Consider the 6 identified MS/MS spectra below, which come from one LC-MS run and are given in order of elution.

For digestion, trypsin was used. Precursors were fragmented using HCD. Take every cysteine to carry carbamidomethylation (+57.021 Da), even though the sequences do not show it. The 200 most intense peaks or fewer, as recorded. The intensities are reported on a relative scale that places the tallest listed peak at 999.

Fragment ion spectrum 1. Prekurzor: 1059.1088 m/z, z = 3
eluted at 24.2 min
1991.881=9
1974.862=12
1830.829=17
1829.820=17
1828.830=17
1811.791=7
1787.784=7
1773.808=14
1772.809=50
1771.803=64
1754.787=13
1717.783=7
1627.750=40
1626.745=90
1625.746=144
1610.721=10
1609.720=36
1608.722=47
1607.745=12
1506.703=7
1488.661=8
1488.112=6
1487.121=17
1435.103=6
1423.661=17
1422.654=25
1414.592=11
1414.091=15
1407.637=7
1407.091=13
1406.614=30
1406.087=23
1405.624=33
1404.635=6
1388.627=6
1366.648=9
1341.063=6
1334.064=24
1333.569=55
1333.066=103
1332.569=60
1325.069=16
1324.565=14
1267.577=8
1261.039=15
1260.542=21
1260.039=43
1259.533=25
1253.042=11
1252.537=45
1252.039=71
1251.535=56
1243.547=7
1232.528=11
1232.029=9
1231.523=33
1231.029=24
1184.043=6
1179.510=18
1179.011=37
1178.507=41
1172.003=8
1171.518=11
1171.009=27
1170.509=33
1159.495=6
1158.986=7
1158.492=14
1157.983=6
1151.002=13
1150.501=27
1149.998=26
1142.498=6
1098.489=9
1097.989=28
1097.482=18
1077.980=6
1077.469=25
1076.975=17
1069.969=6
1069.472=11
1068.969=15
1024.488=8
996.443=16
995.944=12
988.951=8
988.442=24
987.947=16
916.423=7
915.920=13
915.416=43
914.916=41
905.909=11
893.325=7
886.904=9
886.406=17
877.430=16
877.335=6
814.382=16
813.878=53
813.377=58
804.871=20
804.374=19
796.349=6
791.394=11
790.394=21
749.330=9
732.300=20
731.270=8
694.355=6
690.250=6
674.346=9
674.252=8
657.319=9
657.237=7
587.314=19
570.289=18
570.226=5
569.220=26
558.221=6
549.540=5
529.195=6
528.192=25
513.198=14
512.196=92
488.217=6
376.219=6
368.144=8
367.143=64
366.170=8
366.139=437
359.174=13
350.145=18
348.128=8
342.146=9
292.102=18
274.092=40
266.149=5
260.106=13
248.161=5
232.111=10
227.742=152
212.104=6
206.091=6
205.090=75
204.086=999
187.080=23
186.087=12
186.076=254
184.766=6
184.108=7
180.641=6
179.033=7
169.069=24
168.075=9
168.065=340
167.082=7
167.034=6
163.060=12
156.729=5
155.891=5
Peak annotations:
587.314: y5
260.106: b2 +QM
359.174: b3 +V
570.289: y5-17
804.374: y7-17
732.300: b6-17
1158.492: b10-17
1259.533: b11-17
232.111: a2
168.065: ox HexNAc-2H2O
186.076: ox HexNAc-H2O
204.086: ox HexNAc
366.139: ox HexHexNAc
512.196: ox HexHexNAcFuc
528.192: ox Hex2HexNAc
813.377: Y1^2
886.406: Y1+Fuc^2
914.916: Y2^2
987.947: Y2+Fuc^2
995.944: Y3^2
1076.975: Y4^2
1422.654: Y0
1625.746: Y1
1771.803: Y1+Fuc
1828.830: Y2
1974.862: Y2+Fuc
184.108: int PN-28
212.104: int PN
169.069: ox HexNAc-2H2O M+1
187.080: ox HexNAc-H2O M+1
205.090: ox HexNAc M+1
206.091: ox HexNAc M+2
367.143: ox HexHexNAc M+1
368.144: ox HexHexNAc M+2
513.198: ox HexHexNAcFuc M+1
529.195: ox Hex2HexNAc M+1
813.878: Y1^2 M+1
814.382: Y1^2 M+2
886.904: Y1+Fuc^2 M+1
915.416: Y2^2 M+1
915.920: Y2^2 M+2
916.423: Y2^2 M+3
988.442: Y2+Fuc^2 M+1
988.951: Y2+Fuc^2 M+2
996.443: Y3^2 M+1
1077.469: Y4^2 M+1
1077.980: Y4^2 M+2
1159.495: b10-17 M+1
1260.542: b11-17 M+1
1423.661: Y0 M+1
1626.745: Y1 M+1
1627.750: Y1 M+2
1772.809: Y1+Fuc M+1
1773.808: Y1+Fuc M+2
1829.820: Y2 M+1
1830.829: Y2 M+2
Peptide call: QMVENFSPNQTK, glycosylated (about 1753 Da of glycan, composition uncertain), very likely, 90%

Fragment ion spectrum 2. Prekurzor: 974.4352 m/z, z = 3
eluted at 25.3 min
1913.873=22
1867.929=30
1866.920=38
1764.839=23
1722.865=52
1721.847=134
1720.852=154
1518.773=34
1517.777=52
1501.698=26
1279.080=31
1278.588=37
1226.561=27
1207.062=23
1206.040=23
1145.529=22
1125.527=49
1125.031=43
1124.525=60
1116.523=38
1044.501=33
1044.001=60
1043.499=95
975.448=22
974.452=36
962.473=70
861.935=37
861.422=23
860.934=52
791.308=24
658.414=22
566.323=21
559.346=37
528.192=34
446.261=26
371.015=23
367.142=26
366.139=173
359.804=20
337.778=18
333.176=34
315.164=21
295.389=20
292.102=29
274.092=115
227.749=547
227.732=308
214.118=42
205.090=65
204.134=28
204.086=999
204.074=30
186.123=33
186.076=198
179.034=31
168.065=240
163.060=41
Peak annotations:
204.134: y2 +GK
333.176: y3 +E
446.261: y4 +I
559.346: y5 +L
658.414: y6 +V
214.118: b2 +NV
186.123: a2
315.164: a3
168.065: ox HexNAc-2H2O
186.076: ox HexNAc-H2O
204.086: ox HexNAc
366.139: ox HexHexNAc
528.192: ox Hex2HexNAc
860.934: Y1^2
962.473: Y2^2
1043.499: Y3^2
1124.525: Y4^2
1517.777: Y0
1720.852: Y1
1866.920: Y1+Fuc
205.090: ox HexNAc M+1
367.142: ox HexHexNAc M+1
1044.001: Y3^2 M+1
1044.501: Y3^2 M+2
1125.031: Y4^2 M+1
1125.527: Y4^2 M+2
1518.773: Y0 M+1
1721.847: Y1 M+1
1722.865: Y1 M+2
1867.929: Y1+Fuc M+1
Peptide call: NVETNNSTVLIEGK with an N-glycan of about 1404 Da, composition not settled, very likely, 90%

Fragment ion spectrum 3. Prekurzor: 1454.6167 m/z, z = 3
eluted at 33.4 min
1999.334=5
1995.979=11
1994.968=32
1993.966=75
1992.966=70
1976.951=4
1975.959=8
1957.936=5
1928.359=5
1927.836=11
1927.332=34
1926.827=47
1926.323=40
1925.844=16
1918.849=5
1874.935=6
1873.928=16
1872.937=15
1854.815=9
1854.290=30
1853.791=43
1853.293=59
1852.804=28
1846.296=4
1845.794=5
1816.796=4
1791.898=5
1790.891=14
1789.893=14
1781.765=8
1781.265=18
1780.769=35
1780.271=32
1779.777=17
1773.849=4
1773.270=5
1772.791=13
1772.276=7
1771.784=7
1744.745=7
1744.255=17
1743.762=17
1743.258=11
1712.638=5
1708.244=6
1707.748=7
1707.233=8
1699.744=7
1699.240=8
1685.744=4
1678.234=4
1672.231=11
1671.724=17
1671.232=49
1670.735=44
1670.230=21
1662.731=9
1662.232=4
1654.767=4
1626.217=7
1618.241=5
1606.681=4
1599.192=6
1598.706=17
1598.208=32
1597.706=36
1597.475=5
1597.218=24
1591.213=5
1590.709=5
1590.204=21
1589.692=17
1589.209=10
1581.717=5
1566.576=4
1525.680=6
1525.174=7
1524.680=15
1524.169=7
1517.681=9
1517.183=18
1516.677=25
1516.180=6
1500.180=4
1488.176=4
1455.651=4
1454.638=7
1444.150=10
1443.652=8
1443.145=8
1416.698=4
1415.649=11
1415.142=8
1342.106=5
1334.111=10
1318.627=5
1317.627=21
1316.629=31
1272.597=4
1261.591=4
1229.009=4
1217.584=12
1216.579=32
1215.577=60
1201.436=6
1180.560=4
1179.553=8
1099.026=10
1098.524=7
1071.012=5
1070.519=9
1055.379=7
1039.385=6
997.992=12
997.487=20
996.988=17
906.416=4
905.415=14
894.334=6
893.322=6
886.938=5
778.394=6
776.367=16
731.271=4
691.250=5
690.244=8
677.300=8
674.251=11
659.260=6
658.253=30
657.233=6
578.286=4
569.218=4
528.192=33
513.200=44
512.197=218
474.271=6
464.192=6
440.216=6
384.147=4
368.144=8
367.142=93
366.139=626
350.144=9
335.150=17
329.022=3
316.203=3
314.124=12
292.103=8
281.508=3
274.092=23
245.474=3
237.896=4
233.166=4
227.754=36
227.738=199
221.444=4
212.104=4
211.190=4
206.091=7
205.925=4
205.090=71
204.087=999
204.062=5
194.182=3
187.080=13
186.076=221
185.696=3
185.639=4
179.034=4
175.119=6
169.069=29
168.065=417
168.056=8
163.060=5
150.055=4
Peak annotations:
335.150: y2 +CR
776.367: y6
905.415: y7 +E
1215.577: y10 +PNV
1316.629: y11 +T
168.065: ox HexNAc-2H2O
186.076: ox HexNAc-H2O
204.087: ox HexNAc
274.092: ox NeuAc-H2O
366.139: ox HexHexNAc
512.197: ox HexHexNAcFuc
528.192: ox Hex2HexNAc
996.988: Y1^2
1789.893: Y0
1992.966: Y1
212.104: int PN
440.216: int PNVE
169.069: ox HexNAc-2H2O M+1
187.080: ox HexNAc-H2O M+1
205.090: ox HexNAc M+1
206.091: ox HexNAc M+2
367.142: ox HexHexNAc M+1
368.144: ox HexHexNAc M+2
513.200: ox HexHexNAcFuc M+1
906.416: y7 M+1
997.487: Y1^2 M+1
997.992: Y1^2 M+2
1216.579: y10 M+1
1217.584: y10 M+2
1317.627: y11 M+1
1318.627: y11 M+2
1790.891: Y0 M+1
1791.898: Y0 M+2
1993.966: Y1 M+1
1994.968: Y1 M+2
1995.979: Y1 M+3
Peptide call: FLNVTPNVEVNVECR with an N-glycan of about 2571 Da, composition not settled, taking the precursor as the M+1 isotope peak, very likely, 90%

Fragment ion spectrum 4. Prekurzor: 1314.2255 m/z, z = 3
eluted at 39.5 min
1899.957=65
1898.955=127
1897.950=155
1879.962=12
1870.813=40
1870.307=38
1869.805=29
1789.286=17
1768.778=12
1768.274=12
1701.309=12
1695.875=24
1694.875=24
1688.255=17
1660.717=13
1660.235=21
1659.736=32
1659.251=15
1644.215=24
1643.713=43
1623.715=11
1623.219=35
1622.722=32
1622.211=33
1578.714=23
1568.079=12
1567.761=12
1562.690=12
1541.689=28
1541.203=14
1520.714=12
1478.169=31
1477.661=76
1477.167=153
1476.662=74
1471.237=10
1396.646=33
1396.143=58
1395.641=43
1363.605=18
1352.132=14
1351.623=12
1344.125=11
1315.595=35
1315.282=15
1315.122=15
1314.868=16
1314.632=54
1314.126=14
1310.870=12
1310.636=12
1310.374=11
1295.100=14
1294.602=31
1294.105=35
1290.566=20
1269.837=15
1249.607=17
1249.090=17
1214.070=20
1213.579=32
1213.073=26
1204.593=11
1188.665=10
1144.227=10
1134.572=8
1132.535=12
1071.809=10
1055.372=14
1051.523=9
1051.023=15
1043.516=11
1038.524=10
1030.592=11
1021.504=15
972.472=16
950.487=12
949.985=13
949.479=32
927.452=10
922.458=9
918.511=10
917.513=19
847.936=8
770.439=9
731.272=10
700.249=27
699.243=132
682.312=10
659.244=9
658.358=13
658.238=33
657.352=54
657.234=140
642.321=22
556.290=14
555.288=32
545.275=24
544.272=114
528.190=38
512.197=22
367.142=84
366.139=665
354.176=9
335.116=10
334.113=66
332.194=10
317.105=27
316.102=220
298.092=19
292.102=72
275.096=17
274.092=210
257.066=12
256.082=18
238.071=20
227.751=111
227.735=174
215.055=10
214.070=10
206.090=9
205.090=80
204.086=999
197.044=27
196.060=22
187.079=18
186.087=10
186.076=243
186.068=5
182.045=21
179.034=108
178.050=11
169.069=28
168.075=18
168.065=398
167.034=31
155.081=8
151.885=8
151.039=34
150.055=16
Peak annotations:
332.194: y3 +QGK
544.272: y5 +PD
657.352: y6 +L
917.513: y8 +FI
1030.592: y9 +L
1038.524: b10
1021.504: b10-17
168.065: ox HexNAc-2H2O
186.076: ox HexNAc-H2O
204.086: ox HexNAc
274.092: ox NeuAc-H2O
292.102: ox NeuAc
366.139: ox HexHexNAc
528.190: ox Hex2HexNAc
657.234: ox HexHexNAcNeuAc
949.479: Y1^2
1051.023: Y2^2
1213.073: Y4^2
1294.105: Y5^2
1694.875: Y0
1897.950: Y1
186.087: int NA
169.069: ox HexNAc-2H2O M+1
187.079: ox HexNAc-H2O M+1
205.090: ox HexNAc M+1
275.096: ox NeuAc-H2O M+1
367.142: ox HexHexNAc M+1
545.275: y5 M+1
658.238: ox HexHexNAcNeuAc M+1
658.358: y6 M+1
659.244: ox HexHexNAcNeuAc M+2
918.511: y8 M+1
949.985: Y1^2 M+1
950.487: Y1^2 M+2
1051.523: Y2^2 M+1
1213.579: Y4^2 M+1
1294.602: Y5^2 M+1
1295.100: Y5^2 M+2
1695.875: Y0 M+1
1898.955: Y1 M+1
1899.957: Y1 M+2
Peptide call: YTGNASALFILPDQGK carrying about 2246 Da of N-glycan of unsettled composition, very likely, 90%

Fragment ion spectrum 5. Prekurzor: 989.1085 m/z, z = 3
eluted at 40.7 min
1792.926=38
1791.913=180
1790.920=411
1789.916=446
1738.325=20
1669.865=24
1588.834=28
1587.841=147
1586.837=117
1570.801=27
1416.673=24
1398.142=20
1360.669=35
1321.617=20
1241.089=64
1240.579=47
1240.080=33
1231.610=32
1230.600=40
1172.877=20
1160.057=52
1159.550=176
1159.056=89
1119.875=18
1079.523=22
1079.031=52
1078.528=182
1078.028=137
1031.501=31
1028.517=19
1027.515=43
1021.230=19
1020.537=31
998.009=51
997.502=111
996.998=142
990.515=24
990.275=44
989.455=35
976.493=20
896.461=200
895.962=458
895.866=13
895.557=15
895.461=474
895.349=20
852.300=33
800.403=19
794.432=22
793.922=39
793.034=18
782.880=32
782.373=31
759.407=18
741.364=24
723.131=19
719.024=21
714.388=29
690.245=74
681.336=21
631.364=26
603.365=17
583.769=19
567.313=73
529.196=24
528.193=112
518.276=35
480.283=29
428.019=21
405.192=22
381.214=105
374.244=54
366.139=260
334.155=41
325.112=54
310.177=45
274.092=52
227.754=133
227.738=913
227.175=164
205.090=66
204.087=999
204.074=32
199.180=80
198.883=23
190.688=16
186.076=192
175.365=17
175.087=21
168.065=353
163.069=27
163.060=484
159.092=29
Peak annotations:
310.177: y2 +YK
381.214: y3 +A
480.283: y4 +V
567.313: y5 +S
714.388: y6 +F
1027.515: y9 +AQN
1360.669: y11 +FW
227.175: b2 +IL
374.244: b3 +F
631.364: b5 +WA
1020.537: b8 +QNF
199.180: a2
603.365: a5
168.065: ox HexNAc-2H2O
186.076: ox HexNAc-H2O
204.087: ox HexNAc
366.139: ox HexHexNAc
528.193: ox Hex2HexNAc
719.024: Y3^3
793.922: Y0^2
895.461: Y1^2
996.998: Y2^2
1078.028: Y3^2
1159.056: Y4^2
1240.080: Y5^2
1586.837: Y0
1789.916: Y1
334.155: int FW
405.192: int FWA
518.276: int LFWA
159.092: Imm-W
205.090: ox HexNAc M+1
529.196: ox Hex2HexNAc M+1
895.962: Y1^2 M+1
896.461: Y1^2 M+2
997.502: Y2^2 M+1
998.009: Y2^2 M+2
1028.517: y9 M+1
1078.528: Y3^2 M+1
1079.031: Y3^2 M+2
1079.523: Y3^2 M+3
1159.550: Y4^2 M+1
1160.057: Y4^2 M+2
1240.579: Y5^2 M+1
1241.089: Y5^2 M+2
1587.841: Y0 M+1
1588.834: Y0 M+2
1790.920: Y1 M+1
1791.913: Y1 M+2
1792.926: Y1 M+3
Peptide call: ILFWAQN[Glycan:HexNAc2Hex6]FSVAYK, very likely, 90%
Share of listed intensity explained: 72%
Bonds covered: 9 of 12
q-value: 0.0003

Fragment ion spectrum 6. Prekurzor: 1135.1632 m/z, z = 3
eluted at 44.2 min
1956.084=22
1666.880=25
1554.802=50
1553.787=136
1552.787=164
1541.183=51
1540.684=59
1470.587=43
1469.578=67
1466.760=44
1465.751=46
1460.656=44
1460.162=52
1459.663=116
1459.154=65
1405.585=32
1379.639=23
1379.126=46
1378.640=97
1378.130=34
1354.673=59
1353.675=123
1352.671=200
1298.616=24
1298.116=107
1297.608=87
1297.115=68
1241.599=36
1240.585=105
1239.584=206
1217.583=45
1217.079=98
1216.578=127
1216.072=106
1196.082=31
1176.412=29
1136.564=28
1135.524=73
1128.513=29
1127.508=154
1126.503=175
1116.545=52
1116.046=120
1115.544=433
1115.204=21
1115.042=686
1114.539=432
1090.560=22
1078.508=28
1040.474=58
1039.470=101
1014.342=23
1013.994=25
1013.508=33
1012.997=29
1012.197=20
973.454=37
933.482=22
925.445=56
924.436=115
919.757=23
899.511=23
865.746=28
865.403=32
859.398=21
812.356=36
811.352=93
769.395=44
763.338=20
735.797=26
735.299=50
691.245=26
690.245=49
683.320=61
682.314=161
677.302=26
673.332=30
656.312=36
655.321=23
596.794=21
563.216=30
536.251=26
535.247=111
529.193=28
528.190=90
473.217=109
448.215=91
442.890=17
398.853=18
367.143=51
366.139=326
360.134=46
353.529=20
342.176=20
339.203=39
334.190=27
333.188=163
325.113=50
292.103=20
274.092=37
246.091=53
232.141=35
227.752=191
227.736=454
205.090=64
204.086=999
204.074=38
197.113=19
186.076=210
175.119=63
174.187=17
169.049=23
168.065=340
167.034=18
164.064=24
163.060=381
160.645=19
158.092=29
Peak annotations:
175.119: y1 +R
232.141: y2 +G
333.188: y3 +T
448.215: y4 +D
535.247: y5 +S
682.314: y6 +F
811.352: y7 +E
924.436: y8 +L
1039.470: y9 +D
1126.503: y10 +S
1239.584: y11 +L
1352.671: y12 +L
1465.751: y13 +I
1552.787: y14 +S
246.091: b2 +MN
360.134: b3 +N
473.217: b4 +I
673.332: b6 +SI
899.511: b8 +LL
158.092: y1-17
655.321: b6-18
656.312: b6-17
769.395: b7-17
168.065: ox HexNAc-2H2O
186.076: ox HexNAc-H2O
204.086: ox HexNAc
366.139: ox HexHexNAc
528.190: ox Hex2HexNAc
1012.997: Y0^2
1114.539: Y1^2
1216.072: Y2^2
1297.115: Y3^2
1378.130: Y4^2
1459.154: Y5^2
342.176: int NNI
205.090: ox HexNAc M+1
334.190: y3 M+1
367.143: ox HexHexNAc M+1
529.193: ox Hex2HexNAc M+1
536.251: y5 M+1
683.320: y6 M+1
812.356: y7 M+1
925.445: y8 M+1
1040.474: y9 M+1
1115.042: Y1^2 M+1
1115.544: Y1^2 M+2
1116.046: Y1^2 M+3
1127.508: y10 M+1
1128.513: y10 M+2
1216.578: Y2^2 M+1
1217.079: Y2^2 M+2
1217.583: Y2^2 M+3
1240.585: y11 M+1
1241.599: y11 M+2
1297.608: Y3^2 M+1
1298.116: Y3^2 M+2
1298.616: Y3^2 M+3
1353.675: y12 M+1
1354.673: y12 M+2
1378.640: Y4^2 M+1
1459.663: Y5^2 M+1
1460.162: Y5^2 M+2
1460.656: Y5^2 M+3
1466.760: y13 M+1
1553.787: y14 M+1
1554.802: y14 M+2
Peptide call: MNNISILLSDLEFSDTGR, glycosylated (about 1378 Da of glycan, composition uncertain), very likely, 90%